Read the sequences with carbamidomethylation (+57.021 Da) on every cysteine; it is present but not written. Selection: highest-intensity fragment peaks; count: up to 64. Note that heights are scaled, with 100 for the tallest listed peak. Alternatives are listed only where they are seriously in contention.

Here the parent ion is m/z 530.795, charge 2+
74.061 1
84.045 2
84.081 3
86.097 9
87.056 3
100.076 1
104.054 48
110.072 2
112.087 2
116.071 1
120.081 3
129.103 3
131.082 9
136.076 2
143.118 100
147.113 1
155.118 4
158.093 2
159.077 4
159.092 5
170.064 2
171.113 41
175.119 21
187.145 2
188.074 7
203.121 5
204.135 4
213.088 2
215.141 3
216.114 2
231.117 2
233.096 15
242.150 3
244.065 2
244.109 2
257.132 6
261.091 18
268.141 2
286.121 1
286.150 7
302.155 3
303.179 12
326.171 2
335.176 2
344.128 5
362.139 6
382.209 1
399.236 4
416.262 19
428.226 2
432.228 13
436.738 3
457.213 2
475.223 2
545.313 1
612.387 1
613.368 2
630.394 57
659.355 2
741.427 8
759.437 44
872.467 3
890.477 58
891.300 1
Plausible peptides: {"AVMETLLQR": 0.50, "AVMETLIQR": 0.50}
Neutral mass: 1059.575 Da
Identified fragments for the first candidate:
74.061 1 imm. T
84.045 2 imm. E-H2O
84.081 3 none
86.097 9 imm. L/I
87.056 3 none
100.076 1 none
104.054 48 imm. M
110.072 2 none
112.087 2 imm. R-NH3
116.071 1 none
120.081 3 none
129.103 3 none
131.082 9 none
136.076 2 none
143.118 100 a2
147.113 1 none
155.118 4 none
158.093 2 y1-NH3
159.077 4 none
159.092 5 none
170.064 2 none
171.113 41 b2
175.119 21 y1
187.145 2 internal TL-CO
188.074 7 none
203.121 5 internal VM-CO
204.135 4 none
213.088 2 none
215.141 3 internal TL
216.114 2 none
231.117 2 internal VM
233.096 15 internal ME-CO
242.150 3 internal LQ
244.065 2 none
244.109 2 none
257.132 6 none
261.091 18 internal ME
268.141 2 none
286.121 1 none
286.150 7 y2-NH3
302.155 3 b3
303.179 12 y2
326.171 2 none
335.176 2 none
344.128 5 internal MET-H2O
362.139 6 internal MET
382.209 1 none
399.236 4 y3-NH3
416.262 19 y3
428.226 2 none
432.228 13 none
436.738 3 y7-H2O++
457.213 2 none
475.223 2 internal METL
545.313 1 none
612.387 1 y5-H2O
613.368 2 y5-NH3
630.394 57 y5
659.355 2 none
741.427 8 y6-H2O
759.437 44 y6
872.467 3 y7-H2O
890.477 58 y7
891.300 1 none

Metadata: Proteins were digested with trypsin. The measurements used Q Exactive HF as the mass spectrometer and HCD for fragmentation.